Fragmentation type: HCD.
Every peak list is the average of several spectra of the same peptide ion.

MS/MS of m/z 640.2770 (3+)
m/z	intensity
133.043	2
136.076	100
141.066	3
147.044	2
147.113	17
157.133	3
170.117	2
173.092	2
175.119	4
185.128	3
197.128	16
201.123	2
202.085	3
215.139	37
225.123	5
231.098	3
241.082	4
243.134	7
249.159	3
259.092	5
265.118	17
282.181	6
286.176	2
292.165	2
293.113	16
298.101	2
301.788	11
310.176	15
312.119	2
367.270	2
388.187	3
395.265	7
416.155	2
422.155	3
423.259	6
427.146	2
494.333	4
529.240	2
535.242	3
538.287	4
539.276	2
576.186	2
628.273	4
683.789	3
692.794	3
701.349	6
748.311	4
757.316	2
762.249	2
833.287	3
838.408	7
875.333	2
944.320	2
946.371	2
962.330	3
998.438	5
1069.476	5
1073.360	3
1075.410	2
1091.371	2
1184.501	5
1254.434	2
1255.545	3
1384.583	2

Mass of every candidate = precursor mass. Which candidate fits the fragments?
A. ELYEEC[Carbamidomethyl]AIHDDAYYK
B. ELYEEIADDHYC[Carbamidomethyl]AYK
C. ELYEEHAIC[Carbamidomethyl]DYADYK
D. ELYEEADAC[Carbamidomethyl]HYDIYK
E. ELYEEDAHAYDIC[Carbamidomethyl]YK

Result: D, ELYEEADAC[Carbamidomethyl]HYDIYK. Totals of matched b and y ions: 9 for A, 9 for B, 9 for C, 16 for D and 10 for E.

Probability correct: 0.99
What each peak is: 133.043: Imm-C(cam); 136.076: Imm-Y; 147.113: y1; 215.139: a2; 225.123: b2-18; 231.098: internal-EE-28; 241.082: internal-EE-18; 243.134: b2; 259.092: internal-EE; 265.118: internal-YE-28; 292.165: y2-18; 293.113: internal-YE; 298.101: internal-C[Carbamidomethyl]H; 310.176: y2; 388.187: b3-18; 416.155: internal-HYD; 422.155: internal-YEE; 423.259: y3; 529.240: internal-HYDI; 535.242: b4; 538.287: y4; 576.186: internal-C[Carbamidomethyl]HYD; 628.273: y10^2+; 683.789: y11-18^2+; 692.794: y11^2+; 701.349: y5; 748.311: y12-18^2+; 757.316: y12^2+; 838.408: y6; 998.438: y7; 1069.476: y8; 1184.501: y9; 1255.545: y10; 1384.583: y11